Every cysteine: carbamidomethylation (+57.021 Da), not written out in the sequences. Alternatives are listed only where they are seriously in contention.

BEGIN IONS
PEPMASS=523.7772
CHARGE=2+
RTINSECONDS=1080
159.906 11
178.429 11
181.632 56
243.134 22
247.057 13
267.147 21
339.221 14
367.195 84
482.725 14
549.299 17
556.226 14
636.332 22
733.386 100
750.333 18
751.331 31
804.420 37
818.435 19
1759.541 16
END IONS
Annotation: 549.30 is y5 | 636.33 is y6 +S | 733.39 is y7 +P | 367.20 is y7++ | 804.42 is y8 +A | 243.13 is b2 +EL
Likeliest peptide: ELAPSSSLSR
Confidence: strong
Molecular formula: C43H75N13O17; Calculated monoisotopic mass: 1045.5404 Da; Mass error: -0.5 ppm; Intensity explained: 54%; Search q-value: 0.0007; From protein: Uncharacterized protein YFR035W-A (YFR035W-A, P9WEJ4); Residues: 31-40

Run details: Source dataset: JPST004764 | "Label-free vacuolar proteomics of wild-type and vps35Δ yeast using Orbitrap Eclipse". Sample from Saccharomyces cerevisiae. Enzyme: trypsin. Measured on Orbitrap Eclipse (HCD).